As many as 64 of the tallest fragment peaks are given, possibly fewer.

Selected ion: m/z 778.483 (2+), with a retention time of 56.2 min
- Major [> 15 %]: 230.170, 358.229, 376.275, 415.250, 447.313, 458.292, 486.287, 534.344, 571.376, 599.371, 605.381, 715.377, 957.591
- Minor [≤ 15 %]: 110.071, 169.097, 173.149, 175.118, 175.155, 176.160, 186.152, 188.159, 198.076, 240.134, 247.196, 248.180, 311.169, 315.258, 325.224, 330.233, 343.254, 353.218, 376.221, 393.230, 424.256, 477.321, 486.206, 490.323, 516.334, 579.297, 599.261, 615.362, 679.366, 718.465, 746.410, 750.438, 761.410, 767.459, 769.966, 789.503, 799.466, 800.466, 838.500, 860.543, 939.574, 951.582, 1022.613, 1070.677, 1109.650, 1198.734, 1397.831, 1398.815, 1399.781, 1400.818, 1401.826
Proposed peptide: [TMT6plex]-QGAIPAAIASAK[TMT6plex] (secure)
Modifications: a TMT 6/10/11-plex tag on the N-terminus and a TMT 6/10/11-plex tag on K12 | Matched intensity: 79% | Cleavages seen: 11 of 11 | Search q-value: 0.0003 | Termini: one end was not made by the enzyme | Order not shown by the fragments: none
Peak annotations: internal PA = 169.097; cleaved tag = 230.170; internal PAA = 240.134; a1 = 330.233; internal AIPA = 353.218; b1 = 358.229; y1 = 376.275; b2 = 415.250; internal PAAIA = 424.256; y2 = 447.313; a3 = 458.292; b3 = 486.287; y3-H2O = 516.334; y3 = 534.344; a4 = 571.376; b4 = 599.371; y4 = 605.381; y5 = 718.465; b6-NH3 = 750.438; b6 = 767.459; parent-NH3 2+ = 769.966; y6 = 789.503; b7 = 838.500; y7 = 860.543; y8-H2O = 939.574; b8 = 951.582; y8 = 957.591; b9 = 1022.613; y9 = 1070.677; b10 = 1109.650; y11 = 1198.734

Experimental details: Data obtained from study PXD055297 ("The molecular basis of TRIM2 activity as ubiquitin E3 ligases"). Organisms in this study: Homo sapiens and Mus musculus. Recorded for this sample: method: TMT isobaric labelling, high pH reversed-phase fractionation, nanoLC-MS/MS DDA; fraction: fraction 3. Protease used: trypsin. The peptide ions were fragmented by HCD.